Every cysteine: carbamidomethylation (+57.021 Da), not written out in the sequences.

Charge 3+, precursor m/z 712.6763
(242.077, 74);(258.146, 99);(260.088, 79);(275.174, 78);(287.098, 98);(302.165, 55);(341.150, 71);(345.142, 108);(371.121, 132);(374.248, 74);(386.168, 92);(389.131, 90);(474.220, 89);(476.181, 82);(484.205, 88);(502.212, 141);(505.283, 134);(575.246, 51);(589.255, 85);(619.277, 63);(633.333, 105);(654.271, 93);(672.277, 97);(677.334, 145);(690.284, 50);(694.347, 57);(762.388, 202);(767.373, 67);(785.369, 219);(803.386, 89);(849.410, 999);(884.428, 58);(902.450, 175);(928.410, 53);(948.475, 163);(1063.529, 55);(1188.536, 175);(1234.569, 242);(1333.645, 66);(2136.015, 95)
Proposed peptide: DGSELSTIVGNDVSEQMVQK
Assignment confidence: confident, 99%
Cleavages seen: 14 of 19
Ion assignments: 242.077 (b3-H2O); 258.146 (y2-NH3); 260.088 (b3); 275.174 (y2); 287.098 (internal GND); 345.142 (internal SEQ); 371.121 (b4-H2O); 386.168 (internal VGND); 389.131 (b4); 474.220 (a5); 476.181 (internal SEQM); 484.205 (b5-H2O); 502.212 (b5); 505.283 (y4); 589.255 (b6); 633.333 (y5); 672.277 (b7-H2O); 690.284 (b7); 762.388 (y6); 785.369 (b8-H2O); 803.386 (b8); 849.410 (y7); 884.428 (b9-H2O); 902.450 (b9); 948.475 (y8); 1063.529 (y9); 1188.536 (b12); 1234.569 (y11); 1333.645 (y12); 2136.015 (parent)

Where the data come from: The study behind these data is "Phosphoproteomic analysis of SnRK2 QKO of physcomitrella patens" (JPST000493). The study looks for phosphoproteins that act downstream of SnRK2 protein kinases in abscisic acid (ABA) signalling in the moss Physcomitrella patens. Phosphoproteomes of a SnRK2 quadruple knockout mutant were measured by label-free LC-MS/MS, presumably alongside wild type. Recorded for this sample: organism: Physcomitrella patens. Proteolytic enzyme: trypsin. Data acquired on TripleTOF 5600.